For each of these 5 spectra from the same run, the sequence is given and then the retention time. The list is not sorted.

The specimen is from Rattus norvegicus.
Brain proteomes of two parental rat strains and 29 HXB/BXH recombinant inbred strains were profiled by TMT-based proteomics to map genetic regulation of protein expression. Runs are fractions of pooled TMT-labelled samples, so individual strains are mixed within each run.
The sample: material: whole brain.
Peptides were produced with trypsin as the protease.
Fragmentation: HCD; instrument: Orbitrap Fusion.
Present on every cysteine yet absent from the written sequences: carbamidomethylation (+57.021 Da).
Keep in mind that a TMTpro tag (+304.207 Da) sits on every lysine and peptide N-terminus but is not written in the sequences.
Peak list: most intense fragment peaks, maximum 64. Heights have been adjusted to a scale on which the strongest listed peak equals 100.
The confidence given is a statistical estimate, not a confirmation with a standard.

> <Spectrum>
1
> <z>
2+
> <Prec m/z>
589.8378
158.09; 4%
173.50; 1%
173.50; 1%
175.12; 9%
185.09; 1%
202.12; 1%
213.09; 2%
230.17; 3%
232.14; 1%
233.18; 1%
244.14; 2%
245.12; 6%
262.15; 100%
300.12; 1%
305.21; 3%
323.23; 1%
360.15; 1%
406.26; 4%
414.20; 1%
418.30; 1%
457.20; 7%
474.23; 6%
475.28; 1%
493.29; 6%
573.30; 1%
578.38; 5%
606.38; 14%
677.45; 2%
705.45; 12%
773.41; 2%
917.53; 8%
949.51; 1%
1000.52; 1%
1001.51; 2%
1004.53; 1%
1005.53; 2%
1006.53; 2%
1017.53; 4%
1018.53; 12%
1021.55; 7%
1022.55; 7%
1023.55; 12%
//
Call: TSLVPDSR
Chance of being right: 0.99
What each peak is:
262.15	y2
606.38	b3
705.45	b4
175.12	y1
917.53	b6
457.20	y4-NH3
493.29	b2
245.12	y2-NH3
474.23	y4
578.38	a3
406.26	b1
158.09	y1-NH3
305.21	whole tag
213.09	internal PD
677.45	a4
244.14	y2-H2O
773.41	y7
475.28	b2-H2O
360.15	y3-NH3
300.12	internal PDS
573.30	y5
185.09	internal PD-CO
Recorded at 28.1 min

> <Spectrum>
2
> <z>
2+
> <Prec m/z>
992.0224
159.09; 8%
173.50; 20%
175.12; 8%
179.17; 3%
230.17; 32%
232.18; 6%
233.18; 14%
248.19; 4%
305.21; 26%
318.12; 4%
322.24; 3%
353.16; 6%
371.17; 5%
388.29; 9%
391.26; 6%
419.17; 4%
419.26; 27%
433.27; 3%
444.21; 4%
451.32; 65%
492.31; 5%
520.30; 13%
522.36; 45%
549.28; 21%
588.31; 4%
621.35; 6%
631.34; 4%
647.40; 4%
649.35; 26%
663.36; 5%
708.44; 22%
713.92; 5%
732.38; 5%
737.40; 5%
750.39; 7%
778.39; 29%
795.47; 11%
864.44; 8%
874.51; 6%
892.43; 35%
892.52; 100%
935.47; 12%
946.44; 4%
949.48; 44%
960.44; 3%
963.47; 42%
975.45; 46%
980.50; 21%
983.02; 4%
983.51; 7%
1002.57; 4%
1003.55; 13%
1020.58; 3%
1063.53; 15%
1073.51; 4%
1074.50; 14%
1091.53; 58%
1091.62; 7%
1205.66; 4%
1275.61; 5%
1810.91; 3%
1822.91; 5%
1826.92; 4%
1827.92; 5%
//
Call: NTEENAQPSWAK
Chance of being right: 0.99
What each peak is:
892.52	y5
451.32	y1
1091.53	b7
522.36	y2
963.47	b6
892.43	b5
778.39	b4
419.26	b1
305.21	whole tag
649.35	b3
708.44	y3
1063.53	a7
1074.50	b7-NH3
520.30	b2
1003.55	y6-NH3
935.47	a6
795.47	y4
864.44	a5
159.09	W immonium
983.51	parent-NH3++
1091.62	y7
750.39	a4
621.35	a3
874.51	y5-H2O
391.26	a1
353.16	internal PSW-H2O
492.31	a2
1275.61	b9
371.17	internal PSW
946.44	b6-NH3
1002.57	y6-H2O
983.02	parent-H2O++
1073.51	b7-H2O
1205.66	y8
631.34	b3-H2O
1020.58	y6
Recorded at 35.9 min

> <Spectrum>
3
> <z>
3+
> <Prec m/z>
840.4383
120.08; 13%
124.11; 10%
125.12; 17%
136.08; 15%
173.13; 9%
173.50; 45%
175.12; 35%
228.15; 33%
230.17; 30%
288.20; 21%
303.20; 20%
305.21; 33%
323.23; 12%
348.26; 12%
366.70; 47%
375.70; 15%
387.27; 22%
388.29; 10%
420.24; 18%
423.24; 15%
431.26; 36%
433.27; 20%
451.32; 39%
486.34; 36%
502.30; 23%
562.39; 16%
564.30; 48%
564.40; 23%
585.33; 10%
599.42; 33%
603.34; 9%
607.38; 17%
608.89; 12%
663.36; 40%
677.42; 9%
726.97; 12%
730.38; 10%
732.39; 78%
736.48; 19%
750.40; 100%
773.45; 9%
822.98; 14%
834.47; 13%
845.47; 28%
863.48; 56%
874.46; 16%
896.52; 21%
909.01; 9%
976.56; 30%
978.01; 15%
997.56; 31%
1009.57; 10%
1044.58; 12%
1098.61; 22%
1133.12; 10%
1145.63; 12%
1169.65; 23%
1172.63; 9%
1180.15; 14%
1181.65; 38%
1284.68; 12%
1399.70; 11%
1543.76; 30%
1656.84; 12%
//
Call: DGSVSILGSDDATTCHIVVLR
Chance of being right: 0.99
What each peak is:
750.40	b5
732.39	b5-H2O
863.48	b6
564.30	b3
663.36	b4
486.34	y4
175.12	y1
599.42	y5
305.21	whole tag
997.56	y8
1543.76	y14
976.56	b7
845.47	b6-H2O
1169.65	y10
1098.61	y9
387.27	y3
288.20	y2
896.52	y7
736.48	y6
420.24	b1
1284.68	y11
1656.84	y15
1399.70	y12
585.33	y10++
Recorded at 75.2 min

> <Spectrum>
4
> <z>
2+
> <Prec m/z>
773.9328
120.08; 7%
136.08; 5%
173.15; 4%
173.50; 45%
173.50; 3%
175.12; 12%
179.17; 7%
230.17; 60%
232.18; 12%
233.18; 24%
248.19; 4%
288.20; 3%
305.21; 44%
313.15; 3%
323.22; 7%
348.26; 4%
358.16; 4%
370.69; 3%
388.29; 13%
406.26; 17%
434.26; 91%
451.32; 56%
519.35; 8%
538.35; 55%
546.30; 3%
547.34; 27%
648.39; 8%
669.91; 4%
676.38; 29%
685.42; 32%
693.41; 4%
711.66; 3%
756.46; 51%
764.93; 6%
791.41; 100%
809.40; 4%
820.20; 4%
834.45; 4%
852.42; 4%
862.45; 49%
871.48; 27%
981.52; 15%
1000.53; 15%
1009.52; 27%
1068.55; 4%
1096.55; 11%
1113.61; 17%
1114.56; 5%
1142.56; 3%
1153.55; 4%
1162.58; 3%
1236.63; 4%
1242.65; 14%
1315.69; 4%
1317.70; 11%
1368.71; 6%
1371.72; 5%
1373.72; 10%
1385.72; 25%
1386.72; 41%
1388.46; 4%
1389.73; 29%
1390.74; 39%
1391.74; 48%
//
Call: ELEDAFSK
Chance of being right: 0.99
What each peak is:
791.41	b4
434.26	b1
451.32	y1
538.35	y2
756.46	y4
862.45	b5
305.21	whole tag
685.42	y3
676.38	b3
1009.52	b6
547.34	b2
871.48	y5
406.26	a1
1113.61	y7
1000.53	y6
981.52	a6
1096.55	b7
648.39	a3
519.35	a2
120.08	F immonium
764.93	parent-H2O++
1068.55	a7
358.16	internal LED
834.45	a5
Recorded at 60.2 min

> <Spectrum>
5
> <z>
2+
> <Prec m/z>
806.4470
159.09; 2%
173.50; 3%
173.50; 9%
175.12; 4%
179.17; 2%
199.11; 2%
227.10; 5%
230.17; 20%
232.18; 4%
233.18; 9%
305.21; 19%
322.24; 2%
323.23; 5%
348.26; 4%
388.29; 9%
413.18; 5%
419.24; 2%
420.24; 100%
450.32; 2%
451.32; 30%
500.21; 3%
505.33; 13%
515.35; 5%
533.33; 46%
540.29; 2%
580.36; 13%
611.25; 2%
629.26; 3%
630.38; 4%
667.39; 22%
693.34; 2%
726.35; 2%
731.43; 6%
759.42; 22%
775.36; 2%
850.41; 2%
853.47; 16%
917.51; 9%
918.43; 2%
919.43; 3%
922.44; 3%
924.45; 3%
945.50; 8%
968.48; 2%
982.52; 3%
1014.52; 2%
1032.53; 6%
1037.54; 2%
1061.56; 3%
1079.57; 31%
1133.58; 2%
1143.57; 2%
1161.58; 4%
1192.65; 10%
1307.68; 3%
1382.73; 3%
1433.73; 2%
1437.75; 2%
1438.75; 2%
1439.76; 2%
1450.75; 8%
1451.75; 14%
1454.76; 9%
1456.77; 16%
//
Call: DLPEWSEK
Chance of being right: 0.99
What each peak is:
420.24	b1
533.33	b2
1079.57	y6
451.32	y1
759.42	b4
667.39	y3
305.21	whole tag
853.47	y4
505.33	a2
580.36	y2
1192.65	y7
917.51	a5
945.50	b5
1032.53	b6
731.43	a4
227.10	internal PE
413.18	internal PEW
1161.58	b7
630.38	b3
982.52	y5
1061.56	y6-H2O
629.26	internal PEWSE
500.21	internal PEWS
1014.52	b6-H2O
159.09	W immonium
540.29	y6++
1133.58	a7
1143.57	b7-H2O
199.11	internal PE-CO
Recorded at 59.8 min